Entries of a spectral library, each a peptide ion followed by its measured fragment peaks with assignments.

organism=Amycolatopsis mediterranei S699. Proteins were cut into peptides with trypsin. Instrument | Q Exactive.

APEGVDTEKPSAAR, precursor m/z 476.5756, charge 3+
102.055 [10] imm E
110.071 [8]
120.081 [20]
129.102 [72]
140.070 [4]
141.102 [20] a2
147.113 [11]
154.086 [5]
159.076 [5] SA internal
169.097 [14] b2
175.119 [15] y1
178.052 [3]
186.122 [3]
187.071 [4] EG internal
197.128 [3]
199.108 [12] PE-CO internal
208.203 [12]
210.025 [2]
227.102 [8] PE internal
240.134 [12]
251.142 [21] y5^2+
268.128 [4]
284.125 [9] PEG internal
288.191 [3]
315.190 [10] y6^2+
333.180 [3]
355.198 [4] EKP internal
383.193 [4] PEGV internal
404.225 [12] y4
430.233 [11] y8^2+
434.225 [3]
452.897 [23] y13^3+
487.746 [10] y9^2+
498.218 [8] PEGVD internal
501.277 [100] y5
532.771 [3]
537.281 [3] y10^2+
545.262 [2]
565.792 [34] y11^2+
581.249 [3]
621.307 [14] y12-H2O^2+
629.377 [15] y6
630.312 [39] y12^2+
678.843 [7] y13^2+
679.346 [7] y13^2+ isotope
728.306 [3]
735.329 [3]
758.410 [13] y7
759.393 [3]
859.454 [8] y8
974.484 [10] y9
975.520 [2]
Match probability: 0.99

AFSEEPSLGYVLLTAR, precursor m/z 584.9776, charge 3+
136.076 [73] imm Y
143.656 [5]
175.119 [22] y1
178.053 [27]
191.118 [50] a2
217.082 [7] SE internal
219.112 [18] b2
346.126 [8] SEE internal
347.203 [33] y3
460.285 [68] y4
573.371 [100] y5
672.440 [38] y6
673.434 [23]
835.508 [6] y7
892.520 [28] y8
893.524 [31] y8 isotope
900.404 [7] b9-H2O
1190.696 [8]
Match probability: 0.99

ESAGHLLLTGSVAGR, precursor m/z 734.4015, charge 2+
110.071 [17] imm H
113.960 [3]
129.102 [7]
136.075 [5]
143.118 [3]
147.113 [7]
175.119 [11] y1
178.053 [6]
210.026 [4]
232.139 [4] y2
251.149 [5] HL internal
258.144 [6] SVA internal
276.154 [5]
303.691 [6]
436.194 [15]
454.207 [20] a5
464.187 [27] b5-H2O
482.199 [35] b5
546.299 [26] y6
549.270 [4]
562.330 [11] y11^2+
567.290 [15] a6
577.275 [16] b6-H2O
595.278 [32] b6
626.378 [4]
647.347 [48] y7
690.352 [11] b7-H2O
708.371 [15] b7
716.384 [14]
725.395 [63] parent-H2O^2+
760.430 [60] y8
803.442 [4] b8-H2O
821.447 [6] b8
873.515 [100] y9
879.427 [5]
880.421 [6]
986.599 [63] y10
1007.497 [5]
1079.587 [4]
1092.581 [4]
1123.650 [4] y11
1192.632 [4]
Match probability: 0.99

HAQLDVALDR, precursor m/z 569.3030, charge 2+
84.045 [7] imm Q-NH3
84.081 [8]
86.097 [32] imm L/I
101.071 [4] imm Q
102.055 [4]
110.071 [100] imm H
115.087 [7]
120.081 [3]
127.086 [6]
129.102 [17]
136.075 [19]
138.066 [8]
143.082 [4]
143.118 [4]
147.112 [7]
155.081 [3]
158.092 [3] y1-NH3
175.119 [40] y1
178.053 [9]
181.108 [36] a2
200.103 [6] AQ internal
207.898 [10]
209.103 [91] b2
210.025 [8]
212.102 [6]
213.086 [6]
229.119 [3] LD internal
244.213 [8]
252.109 [3]
268.165 [3]
297.192 [9]
302.126 [3]
319.151 [22] b3-H2O
337.163 [10] b3
400.235 [3]
439.269 [3]
456.252 [3] y4-H2O
469.771 [4]
474.266 [7] y4
487.258 [8]
501.274 [7]
519.254 [17]
551.786 [6]
560.300 [15] parent-H2O^2+
565.266 [7] b5
572.314 [20]
573.333 [28] y5
618.322 [3]
671.385 [34]
688.362 [18] y6
753.402 [3]
761.436 [6]
775.321 [4]
784.455 [9]
801.447 [30] y7
841.492 [12]
876.452 [11]
887.489 [3]
888.392 [6]
911.491 [9] y8-H2O
912.478 [14] y8-NH3
929.505 [55] y8
938.531 [3]
1000.539 [55] y9
Match probability: 0.99